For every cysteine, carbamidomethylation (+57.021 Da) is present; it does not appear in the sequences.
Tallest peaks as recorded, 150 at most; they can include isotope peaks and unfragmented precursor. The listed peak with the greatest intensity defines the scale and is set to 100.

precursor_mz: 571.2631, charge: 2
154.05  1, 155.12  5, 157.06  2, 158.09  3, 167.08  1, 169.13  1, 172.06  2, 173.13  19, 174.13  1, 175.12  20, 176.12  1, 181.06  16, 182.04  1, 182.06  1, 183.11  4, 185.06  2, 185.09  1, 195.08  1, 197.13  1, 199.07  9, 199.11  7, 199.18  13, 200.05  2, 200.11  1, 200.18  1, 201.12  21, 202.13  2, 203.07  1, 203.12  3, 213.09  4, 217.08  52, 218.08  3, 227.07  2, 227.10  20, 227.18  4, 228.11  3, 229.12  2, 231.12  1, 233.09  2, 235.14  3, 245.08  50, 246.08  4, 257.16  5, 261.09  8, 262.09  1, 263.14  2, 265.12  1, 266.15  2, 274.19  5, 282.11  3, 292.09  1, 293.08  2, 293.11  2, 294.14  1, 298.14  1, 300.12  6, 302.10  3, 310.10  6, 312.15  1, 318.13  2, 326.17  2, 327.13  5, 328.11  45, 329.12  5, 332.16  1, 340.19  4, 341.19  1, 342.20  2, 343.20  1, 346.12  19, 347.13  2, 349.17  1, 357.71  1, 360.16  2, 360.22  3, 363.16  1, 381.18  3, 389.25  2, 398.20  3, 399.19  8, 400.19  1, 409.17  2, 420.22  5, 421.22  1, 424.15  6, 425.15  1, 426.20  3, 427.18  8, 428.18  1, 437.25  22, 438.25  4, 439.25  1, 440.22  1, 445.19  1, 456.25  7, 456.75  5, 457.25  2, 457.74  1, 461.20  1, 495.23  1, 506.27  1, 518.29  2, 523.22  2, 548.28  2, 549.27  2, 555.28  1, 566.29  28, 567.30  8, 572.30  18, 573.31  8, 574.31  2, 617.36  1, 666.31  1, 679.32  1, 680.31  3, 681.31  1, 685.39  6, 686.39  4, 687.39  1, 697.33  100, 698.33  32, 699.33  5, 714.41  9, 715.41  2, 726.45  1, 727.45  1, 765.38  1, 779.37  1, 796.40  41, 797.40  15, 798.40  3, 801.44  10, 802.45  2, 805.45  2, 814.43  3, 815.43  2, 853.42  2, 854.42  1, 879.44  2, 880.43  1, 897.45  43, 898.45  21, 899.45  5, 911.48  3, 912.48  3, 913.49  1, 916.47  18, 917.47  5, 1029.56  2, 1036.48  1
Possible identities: {"DETVMEYVR": 0.99}
Elemental formula: C48H76N12O18S
Cleavages seen: 7 of 8
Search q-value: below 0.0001
From protein: Uncharacterized protein (SPO0355, Q5LXD5)
Position in protein: 135-143
Organism: Ruegeria pomeroyi
Order not shown by the fragments: D1-E2
Peak labels:
175.12 → y1
274.19 → y2
437.25 → y3
566.29 → y4
697.33 → y5
349.17 → y5++
796.40 → y6
897.45 → y7
245.08 → b2
346.12 → b3
445.19 → b4
158.09 → y1-NH3
257.16 → y2-NH3
420.22 → y3-NH3
548.28 → y4-H2O
549.27 → y4-NH3
679.32 → y5-H2O
680.31 → y5-NH3
779.37 → y6-NH3
879.44 → y7-H2O
328.11 → b3-H2O
427.18 → b4-H2O
217.08 → a2
318.13 → a3
173.13 → int TV-CO
183.11 → int TV-H2O
201.12 → int TV
203.12 → int VM-CO
231.12 → int VM
233.09 → int ME-CO
235.14 → int YV-CO
261.09 → int ME
263.14 → int YV
265.12 → int EY-CO
293.11 → int EY
332.16 → int TVM
360.16 → int VME
424.15 → int MEY
461.20 → int ETVM
523.22 → int VMEY
174.13 → int TV-CO isotope
176.12 → y1 isotope
202.13 → int TV isotope
218.08 → a2 isotope
246.08 → b2 isotope
262.09 → int ME isotope
329.12 → b3-H2O isotope
347.13 → b3 isotope
428.18 → b4-H2O isotope
438.25 → y3 isotope
439.25 → y3 2nd isotope
567.30 → y4 isotope
681.31 → y5-NH3 isotope
698.33 → y5 isotope
699.33 → y5 2nd isotope
797.40 → y6 isotope
798.40 → y6 2nd isotope
898.45 → y7 isotope
899.45 → y7 2nd isotope
Looks chimeric with: LLDSPVEITR, 2+, precursor 571.82. Ions: b2 227.18, b3 342.20, y3 389.25, y4 518.29, y5 617.36, y6 714.41, y7 801.44, y8 916.47, y9 1029.56

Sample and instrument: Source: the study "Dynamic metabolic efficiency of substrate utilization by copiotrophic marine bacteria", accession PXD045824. The study covers Alteromonas macleodii and Ruegeria pomeroyi DSS-3. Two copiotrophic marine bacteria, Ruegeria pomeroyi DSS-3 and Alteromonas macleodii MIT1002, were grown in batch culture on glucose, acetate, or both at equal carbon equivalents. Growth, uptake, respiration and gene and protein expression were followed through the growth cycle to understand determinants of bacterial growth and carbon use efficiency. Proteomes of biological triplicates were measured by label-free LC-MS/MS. Enzyme: trypsin. Mass spectrometer used: Orbitrap Fusion.